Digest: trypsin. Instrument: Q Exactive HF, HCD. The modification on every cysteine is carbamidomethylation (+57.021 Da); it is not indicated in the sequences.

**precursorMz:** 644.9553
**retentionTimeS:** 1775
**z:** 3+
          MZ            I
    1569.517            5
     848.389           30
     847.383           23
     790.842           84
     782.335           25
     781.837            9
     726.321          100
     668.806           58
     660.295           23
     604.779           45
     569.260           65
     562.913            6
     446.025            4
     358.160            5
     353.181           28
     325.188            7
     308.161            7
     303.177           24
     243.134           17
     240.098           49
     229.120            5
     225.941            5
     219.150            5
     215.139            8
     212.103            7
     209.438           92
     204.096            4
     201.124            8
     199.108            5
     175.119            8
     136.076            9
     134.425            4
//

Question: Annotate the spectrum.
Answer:
175.12,y1
303.18,y2
569.26,y8^2
604.78,y9^2
668.81,y10^2
726.32,y11^2
790.84,y12^2
847.38,y13^2
240.10,b2
353.18,b3
660.30,y10-17^2
781.84,y12-18^2
782.34,y12-17^2
212.10,a2
325.19,a3
215.14,int(LE-28)
243.13,int(LE)
358.16,int(LED)
136.08,imm Y

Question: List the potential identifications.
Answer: (pyro)-QQLEDQAPRECYEQR
Reliability: secure, 99%

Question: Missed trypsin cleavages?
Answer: 1, located after R9.